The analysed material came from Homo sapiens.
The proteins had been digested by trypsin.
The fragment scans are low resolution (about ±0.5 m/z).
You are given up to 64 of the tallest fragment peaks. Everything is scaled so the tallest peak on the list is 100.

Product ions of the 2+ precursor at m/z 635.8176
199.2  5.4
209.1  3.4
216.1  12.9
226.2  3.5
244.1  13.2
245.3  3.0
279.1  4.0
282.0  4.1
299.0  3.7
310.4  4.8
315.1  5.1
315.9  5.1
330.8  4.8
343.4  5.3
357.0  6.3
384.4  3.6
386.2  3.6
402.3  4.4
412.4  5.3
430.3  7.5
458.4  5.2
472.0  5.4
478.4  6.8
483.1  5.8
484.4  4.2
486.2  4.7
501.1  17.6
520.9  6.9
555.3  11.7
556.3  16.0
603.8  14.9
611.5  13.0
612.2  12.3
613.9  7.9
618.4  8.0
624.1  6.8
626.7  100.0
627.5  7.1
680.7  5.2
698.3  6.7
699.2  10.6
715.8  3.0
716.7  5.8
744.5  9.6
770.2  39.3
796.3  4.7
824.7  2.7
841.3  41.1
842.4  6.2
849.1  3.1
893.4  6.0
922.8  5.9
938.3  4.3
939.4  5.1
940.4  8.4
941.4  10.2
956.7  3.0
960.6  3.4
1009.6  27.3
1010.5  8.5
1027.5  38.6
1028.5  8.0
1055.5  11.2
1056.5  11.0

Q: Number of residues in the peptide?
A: 12 residues.

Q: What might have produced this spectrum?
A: NTDVAQSPE[Methyl]APK
Posterior probability: 0.90

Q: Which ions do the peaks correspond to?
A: parent-H2O^2 at 626.7; y8 at 841.3; y7 at 770.2; b10 at 1027.5; b5 at 501.1; y2 at 244.1; b2 at 216.1; b6-NH3 at 612.2; y5 at 555.3; y10 at 1055.5; b7-NH3 at 699.2; y9 at 940.4; b10 13C at 1028.5; b4 at 430.3; b7-H2O at 698.3; y8 13C at 842.4; b5-H2O at 483.1; b9-NH3 at 939.4; y3 at 315.1; b8-NH3 at 796.3; b9-H2O at 938.3